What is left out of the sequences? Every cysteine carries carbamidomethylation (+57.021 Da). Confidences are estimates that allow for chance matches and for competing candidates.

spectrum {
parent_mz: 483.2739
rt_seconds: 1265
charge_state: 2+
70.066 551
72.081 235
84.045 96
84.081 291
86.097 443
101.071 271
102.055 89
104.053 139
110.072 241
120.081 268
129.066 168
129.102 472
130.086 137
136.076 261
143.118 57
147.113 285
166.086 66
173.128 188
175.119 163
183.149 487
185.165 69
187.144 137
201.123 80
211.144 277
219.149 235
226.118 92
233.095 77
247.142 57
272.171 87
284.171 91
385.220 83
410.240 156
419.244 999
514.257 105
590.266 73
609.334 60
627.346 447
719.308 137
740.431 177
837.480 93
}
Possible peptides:
1. GAPLLETHK, almost certain, 99%
PTMs: none | Calculated monoisotopic mass: 964.5342 Da | Mass error: -1.0 ppm | Matched intensity: 72% | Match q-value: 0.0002 | Stretches of unproven order: G1-A2
Labelled peaks: 147.113 y(1), 284.171 y(2), 385.220 y(3), 514.257 y(4), 627.346 y(5), 740.431 y(6), 837.480 y(7), 419.244 y(7)^2, 129.066 b(2), 226.118 b(3), 129.102 y(1)-H2O, 130.086 y(1)-NH3, 609.334 y(5)-H2O, 410.240 y(7)-H2O^2, 101.071 a(2), 183.149 internal-PL-CO, 211.144 internal-PL, 70.066 imm. P, 84.045 imm. E-H2O, 84.081 imm. K-NH3, 86.097 imm. L/I, 102.055 imm. E, 110.072 imm. H

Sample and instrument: Source organism: Nasonia vitripennis. Proteins were cut into peptides with trypsin. Instrument used: Q Exactive HF.